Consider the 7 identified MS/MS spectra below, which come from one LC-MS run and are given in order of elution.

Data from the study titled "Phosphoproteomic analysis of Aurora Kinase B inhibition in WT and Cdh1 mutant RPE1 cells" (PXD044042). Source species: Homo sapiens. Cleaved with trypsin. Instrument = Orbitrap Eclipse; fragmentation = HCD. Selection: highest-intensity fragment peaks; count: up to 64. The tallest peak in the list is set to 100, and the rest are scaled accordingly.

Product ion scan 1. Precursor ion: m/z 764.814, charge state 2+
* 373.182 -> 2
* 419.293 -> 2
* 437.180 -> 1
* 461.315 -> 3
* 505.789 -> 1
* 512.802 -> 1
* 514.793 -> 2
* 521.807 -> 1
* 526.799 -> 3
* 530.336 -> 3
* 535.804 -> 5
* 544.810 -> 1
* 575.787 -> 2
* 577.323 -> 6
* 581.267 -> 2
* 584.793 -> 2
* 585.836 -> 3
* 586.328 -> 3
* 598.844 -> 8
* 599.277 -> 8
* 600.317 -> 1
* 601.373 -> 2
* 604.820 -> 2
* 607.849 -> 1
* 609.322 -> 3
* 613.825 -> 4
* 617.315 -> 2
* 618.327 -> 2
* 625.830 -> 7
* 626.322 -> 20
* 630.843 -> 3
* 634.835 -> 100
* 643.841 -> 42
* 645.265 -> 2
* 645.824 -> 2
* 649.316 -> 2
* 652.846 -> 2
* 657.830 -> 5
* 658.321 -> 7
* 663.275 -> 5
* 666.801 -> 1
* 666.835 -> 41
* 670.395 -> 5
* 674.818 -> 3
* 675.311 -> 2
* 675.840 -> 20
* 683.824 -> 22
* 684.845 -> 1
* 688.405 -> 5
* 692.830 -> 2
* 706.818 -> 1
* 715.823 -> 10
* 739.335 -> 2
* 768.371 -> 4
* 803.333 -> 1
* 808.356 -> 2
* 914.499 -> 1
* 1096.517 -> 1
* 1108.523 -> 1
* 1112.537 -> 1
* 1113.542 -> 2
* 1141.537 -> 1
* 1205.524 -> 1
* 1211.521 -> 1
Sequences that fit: {"[TMTpro]-RS[Phospho]AS[Phospho]PERM[Oxidation]D": 0.90}
Labelled peaks: 437.180 (y(3)); 663.275 (y(5)); 461.315 (b(1)); 373.182 (y(3)-CH4SO); 599.277 (y(5)-CH4SO); 645.265 (y(5)-H2O); 803.333 (y(7)-H3PO4); 530.336 (b(2)-H3PO4); 601.373 (b(3)-H3PO4); 768.371 (b(4)-H3PO4); 575.787 (b(7)-H3PO4++); 649.316 (b(8)-H3PO4++); 600.317 (a(2)); 715.823 (parent-H3PO4++)

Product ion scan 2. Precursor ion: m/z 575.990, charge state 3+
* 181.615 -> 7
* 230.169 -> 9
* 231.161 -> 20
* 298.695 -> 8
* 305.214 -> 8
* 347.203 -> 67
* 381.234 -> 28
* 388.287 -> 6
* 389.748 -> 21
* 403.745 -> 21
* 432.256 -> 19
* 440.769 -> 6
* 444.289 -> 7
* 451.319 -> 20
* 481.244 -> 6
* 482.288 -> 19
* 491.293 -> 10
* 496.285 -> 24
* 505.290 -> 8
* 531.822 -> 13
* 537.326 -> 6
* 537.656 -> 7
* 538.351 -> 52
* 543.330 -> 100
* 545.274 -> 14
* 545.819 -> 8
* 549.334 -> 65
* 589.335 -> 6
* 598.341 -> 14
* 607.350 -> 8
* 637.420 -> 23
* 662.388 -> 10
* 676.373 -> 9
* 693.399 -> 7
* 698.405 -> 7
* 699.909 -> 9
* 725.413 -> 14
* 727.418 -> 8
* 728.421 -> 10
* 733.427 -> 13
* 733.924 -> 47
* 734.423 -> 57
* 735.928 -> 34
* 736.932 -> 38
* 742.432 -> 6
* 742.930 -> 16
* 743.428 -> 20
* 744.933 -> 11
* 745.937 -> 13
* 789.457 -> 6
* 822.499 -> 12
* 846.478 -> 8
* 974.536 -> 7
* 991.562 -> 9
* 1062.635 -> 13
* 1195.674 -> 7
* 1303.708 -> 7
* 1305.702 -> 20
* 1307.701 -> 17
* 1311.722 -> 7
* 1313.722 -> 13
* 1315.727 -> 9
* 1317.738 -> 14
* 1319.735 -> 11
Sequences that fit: {"[TMTpro]-RYS[Phospho]LGQVSK[TMTpro]": 0.99}
Labelled peaks: 451.319 (y(1)); 538.351 (y(2)); 637.420 (y(3)); 822.499 (y(5)); 231.161 (b(1)++); 481.244 (b(5)++); 545.274 (b(6)++); 607.350 (b(2)-NH3); 693.399 (b(3)-H3PO4); 347.203 (b(3)-H3PO4++); 403.745 (b(4)-H3PO4++); 432.256 (b(5)-H3PO4++); 991.562 (b(6)-H3PO4); 496.285 (b(6)-H3PO4++); 545.819 (b(7)-H3PO4++); 589.335 (b(8)-H3PO4++); 543.330 (parent-H3PO4+++); 305.214 (whole tag)

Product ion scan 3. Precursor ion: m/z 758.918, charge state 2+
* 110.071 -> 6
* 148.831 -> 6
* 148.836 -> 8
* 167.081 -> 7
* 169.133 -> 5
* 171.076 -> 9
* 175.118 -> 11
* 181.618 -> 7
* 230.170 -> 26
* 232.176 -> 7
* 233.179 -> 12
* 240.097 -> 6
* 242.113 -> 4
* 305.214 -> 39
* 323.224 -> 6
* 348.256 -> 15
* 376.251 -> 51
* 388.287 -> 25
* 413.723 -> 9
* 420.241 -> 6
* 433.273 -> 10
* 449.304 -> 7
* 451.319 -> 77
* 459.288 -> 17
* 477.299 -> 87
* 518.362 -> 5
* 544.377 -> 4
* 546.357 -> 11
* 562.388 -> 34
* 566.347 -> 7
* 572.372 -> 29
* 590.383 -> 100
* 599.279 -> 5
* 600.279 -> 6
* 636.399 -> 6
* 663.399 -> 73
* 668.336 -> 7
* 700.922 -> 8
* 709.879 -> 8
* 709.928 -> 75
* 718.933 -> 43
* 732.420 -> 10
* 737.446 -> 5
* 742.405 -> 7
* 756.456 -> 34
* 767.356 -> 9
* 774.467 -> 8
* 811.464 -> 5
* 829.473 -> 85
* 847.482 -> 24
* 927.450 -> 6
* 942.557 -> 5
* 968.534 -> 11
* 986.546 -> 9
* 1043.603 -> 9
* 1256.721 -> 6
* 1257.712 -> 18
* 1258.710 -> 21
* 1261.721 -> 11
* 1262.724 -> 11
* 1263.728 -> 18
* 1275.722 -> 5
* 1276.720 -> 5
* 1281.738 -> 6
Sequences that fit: {"[TMTpro]-ATLPS[Phospho]PDK[TMTpro]": 0.99}
Labelled peaks: 451.319 (y(1)); 566.347 (y(2)); 663.399 (y(3)); 927.450 (y(5)); 376.251 (b(1)); 477.299 (b(2)); 590.383 (b(3)); 732.420 (y(4)-H3PO4); 829.473 (y(5)-H3PO4); 942.557 (y(6)-H3PO4); 1043.603 (y(7)-H3PO4); 459.288 (b(2)-H2O); 572.372 (b(3)-H2O); 756.456 (b(5)-H3PO4); 968.534 (b(7)-H3PO4); 348.256 (a(1)); 449.304 (a(2)); 562.388 (a(3)); 709.928 (parent-H3PO4++); 305.214 (whole tag)

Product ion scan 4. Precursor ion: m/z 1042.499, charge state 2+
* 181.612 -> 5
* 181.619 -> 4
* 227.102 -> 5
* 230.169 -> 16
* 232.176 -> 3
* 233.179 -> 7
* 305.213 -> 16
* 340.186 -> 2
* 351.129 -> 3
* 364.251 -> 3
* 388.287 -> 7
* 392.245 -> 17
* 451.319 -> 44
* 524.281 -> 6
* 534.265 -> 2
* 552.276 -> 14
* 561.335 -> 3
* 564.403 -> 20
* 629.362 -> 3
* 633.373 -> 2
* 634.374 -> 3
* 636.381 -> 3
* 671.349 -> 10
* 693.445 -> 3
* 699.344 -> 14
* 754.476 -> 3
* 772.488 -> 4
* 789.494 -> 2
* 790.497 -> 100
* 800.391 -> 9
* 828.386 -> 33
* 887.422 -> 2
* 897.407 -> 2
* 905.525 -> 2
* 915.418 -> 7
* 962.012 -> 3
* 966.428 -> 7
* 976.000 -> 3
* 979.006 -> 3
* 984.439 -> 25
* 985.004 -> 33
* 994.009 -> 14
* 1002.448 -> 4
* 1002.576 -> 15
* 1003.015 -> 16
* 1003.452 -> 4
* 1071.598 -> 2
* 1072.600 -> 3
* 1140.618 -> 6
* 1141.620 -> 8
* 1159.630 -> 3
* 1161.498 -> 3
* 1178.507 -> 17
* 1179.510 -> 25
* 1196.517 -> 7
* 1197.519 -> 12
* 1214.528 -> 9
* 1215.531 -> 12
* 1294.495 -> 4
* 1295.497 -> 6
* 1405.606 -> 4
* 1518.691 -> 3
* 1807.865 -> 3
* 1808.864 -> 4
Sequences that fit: {"[TMTpro]-SC[Carbamidomethyl]FESS[Phospho]PDPELK[TMTpro]": 0.99}
Labelled peaks: 451.319 (y(1)); 564.403 (y(2)); 693.445 (y(3)); 790.497 (y(4)); 905.525 (y(5)); 1002.576 (y(6)); 392.245 (b(1)); 552.276 (b(2)); 699.344 (b(3)); 828.386 (b(4)); 915.418 (b(5)); 1294.495 (b(8)); 772.488 (y(4)-H2O); 1071.598 (y(7)-H3PO4); 534.265 (b(2)-H2O); 897.407 (b(5)-H2O); 984.439 (b(6)-H3PO4); 1196.517 (b(8)-H3PO4); 364.251 (a(1)); 524.281 (a(2)); 671.349 (a(3)); 800.391 (a(4)); 887.422 (a(5)); 227.102 (PE internal); 340.186 (PEL internal); 305.213 (whole tag); 1072.600 (y(7)-H3PO4 M+1)

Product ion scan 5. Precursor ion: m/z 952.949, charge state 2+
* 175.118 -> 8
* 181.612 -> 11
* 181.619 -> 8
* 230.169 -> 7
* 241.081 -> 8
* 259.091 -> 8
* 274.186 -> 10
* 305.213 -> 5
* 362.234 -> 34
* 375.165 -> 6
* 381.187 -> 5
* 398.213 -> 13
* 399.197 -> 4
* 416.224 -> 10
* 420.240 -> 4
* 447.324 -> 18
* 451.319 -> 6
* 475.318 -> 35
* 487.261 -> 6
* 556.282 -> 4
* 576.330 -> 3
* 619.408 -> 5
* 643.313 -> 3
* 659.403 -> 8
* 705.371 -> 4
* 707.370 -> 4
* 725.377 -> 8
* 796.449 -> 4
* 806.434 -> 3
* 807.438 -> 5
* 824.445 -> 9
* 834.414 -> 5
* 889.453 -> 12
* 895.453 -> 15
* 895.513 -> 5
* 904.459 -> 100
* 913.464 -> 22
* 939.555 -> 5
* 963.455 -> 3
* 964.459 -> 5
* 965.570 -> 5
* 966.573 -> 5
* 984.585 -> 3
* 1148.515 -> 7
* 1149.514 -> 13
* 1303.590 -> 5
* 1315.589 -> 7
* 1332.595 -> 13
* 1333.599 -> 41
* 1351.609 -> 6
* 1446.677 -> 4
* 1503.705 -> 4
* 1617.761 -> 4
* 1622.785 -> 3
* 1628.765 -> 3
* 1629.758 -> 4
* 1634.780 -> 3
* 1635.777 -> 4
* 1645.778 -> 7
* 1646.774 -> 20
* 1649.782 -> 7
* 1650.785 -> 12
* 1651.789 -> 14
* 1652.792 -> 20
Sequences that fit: {"[TMTpro]-GLPSPYNMSS[Phospho]APGSR": 0.90, "[TMTpro]-GLPSPYNMS[Phospho]SAPGSR": 0.10}
Labelled peaks, assuming the first: 175.118 (y(1)); 416.224 (y(4)); 487.261 (y(5)); 362.234 (b(1)); 475.318 (b(2)); 659.403 (b(4)); 398.213 (y(4)-H2O); 399.197 (y(4)-NH3); 556.282 (y(6)-H3PO4); 643.313 (y(7)-H3PO4); 1148.515 (y(11)-H3PO4); 1332.595 (y(13)-H3PO4); 447.324 (a(2)); 375.165 (PYN internal); 305.213 (whole tag)

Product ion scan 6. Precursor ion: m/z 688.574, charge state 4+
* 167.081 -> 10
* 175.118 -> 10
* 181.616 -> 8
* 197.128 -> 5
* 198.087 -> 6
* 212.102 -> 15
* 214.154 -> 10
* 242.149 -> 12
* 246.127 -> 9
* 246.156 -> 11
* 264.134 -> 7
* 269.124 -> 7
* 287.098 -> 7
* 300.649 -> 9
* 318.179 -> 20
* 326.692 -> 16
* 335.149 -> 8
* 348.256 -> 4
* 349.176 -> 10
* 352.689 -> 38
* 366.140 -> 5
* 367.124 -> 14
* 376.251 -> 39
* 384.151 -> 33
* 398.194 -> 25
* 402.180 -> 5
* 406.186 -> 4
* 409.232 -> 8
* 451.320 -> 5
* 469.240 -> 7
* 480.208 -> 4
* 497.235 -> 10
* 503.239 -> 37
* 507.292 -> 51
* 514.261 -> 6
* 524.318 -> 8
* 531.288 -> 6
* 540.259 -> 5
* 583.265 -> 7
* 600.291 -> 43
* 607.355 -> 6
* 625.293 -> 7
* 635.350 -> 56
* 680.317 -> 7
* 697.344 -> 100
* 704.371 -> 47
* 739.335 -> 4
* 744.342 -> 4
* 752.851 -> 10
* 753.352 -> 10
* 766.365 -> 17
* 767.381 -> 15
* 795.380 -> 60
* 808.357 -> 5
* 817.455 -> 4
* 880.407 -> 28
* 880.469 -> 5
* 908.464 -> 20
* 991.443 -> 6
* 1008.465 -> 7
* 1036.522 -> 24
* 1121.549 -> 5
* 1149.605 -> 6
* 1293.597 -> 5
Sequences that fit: {"[TMTpro]-AMQC[Carbamidomethyl]IQIPNGDLQNS[Phospho]PPPAC[Carbamidomethyl]R": 0.99}
Labelled peaks: 175.118 (y(1)); 335.149 (y(2)); 406.186 (y(3)); 503.239 (y(4)); 600.291 (y(5)); 300.649 (y(5)++); 697.344 (y(6)); 349.176 (y(6)++); 376.251 (b(1)); 507.292 (b(2)); 635.350 (b(3)); 795.380 (b(4)); 908.464 (b(5)); 1036.522 (b(6)); 1149.605 (b(7)); 583.265 (y(5)-NH3); 680.317 (y(6)-NH3); 766.365 (y(7)-H3PO4); 880.407 (y(8)-H3PO4); 1008.465 (y(9)-H3PO4); 1121.549 (y(10)-H3PO4); 1293.597 (y(12)-H3PO4); 752.851 (y(14)-H3PO4++); 348.256 (a(1)); 607.355 (a(3)); 767.381 (a(4)); 880.469 (a(5)); 212.102 (PN internal); 214.154 (IQ-CO internal); 242.149 (IQ internal); 269.124 (PNG internal); 287.098 (NGD internal); 384.151 (PNGD internal); 402.180 (QC[Carbamidomethyl]I internal); 497.235 (PNGDL internal); 625.293 (PNGDLQ internal); 753.352 (y(14)-H3PO4++ M+1)

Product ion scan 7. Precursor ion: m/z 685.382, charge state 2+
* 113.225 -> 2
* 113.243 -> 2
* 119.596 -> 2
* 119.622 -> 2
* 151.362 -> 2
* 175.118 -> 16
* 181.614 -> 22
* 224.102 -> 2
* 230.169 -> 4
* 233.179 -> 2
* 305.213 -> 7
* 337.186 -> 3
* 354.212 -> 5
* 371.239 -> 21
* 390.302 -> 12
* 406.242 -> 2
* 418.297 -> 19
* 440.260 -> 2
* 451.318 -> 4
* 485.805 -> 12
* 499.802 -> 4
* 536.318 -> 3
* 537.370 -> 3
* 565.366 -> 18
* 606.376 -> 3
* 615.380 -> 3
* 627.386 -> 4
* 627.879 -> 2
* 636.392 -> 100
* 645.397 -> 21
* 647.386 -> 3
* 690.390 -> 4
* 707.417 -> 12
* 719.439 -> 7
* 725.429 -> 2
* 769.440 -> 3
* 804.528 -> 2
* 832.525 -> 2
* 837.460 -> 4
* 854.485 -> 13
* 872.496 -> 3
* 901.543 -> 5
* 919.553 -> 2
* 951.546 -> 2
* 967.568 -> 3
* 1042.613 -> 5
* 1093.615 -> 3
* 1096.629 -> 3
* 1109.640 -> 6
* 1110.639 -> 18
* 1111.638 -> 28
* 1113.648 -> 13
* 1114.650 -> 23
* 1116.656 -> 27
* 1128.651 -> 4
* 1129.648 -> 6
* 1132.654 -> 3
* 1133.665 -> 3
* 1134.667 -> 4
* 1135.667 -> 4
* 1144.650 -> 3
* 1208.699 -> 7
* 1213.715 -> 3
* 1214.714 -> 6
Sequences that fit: {"[TMTpro]-IFPGLS[Phospho]PVR": 0.99}
Labelled peaks: 175.118 (y(1)); 371.239 (y(3)); 418.297 (b(1)); 565.366 (b(2)); 719.439 (b(4)); 832.525 (b(5)); 354.212 (y(3)-NH3); 440.260 (y(4)-H3PO4); 707.417 (y(7)-H3PO4); 854.485 (y(8)-H3PO4); 901.543 (b(6)-H3PO4); 390.302 (a(1)); 537.370 (a(2)); 804.528 (a(5)); 636.392 (parent-H3PO4++); 305.213 (whole tag)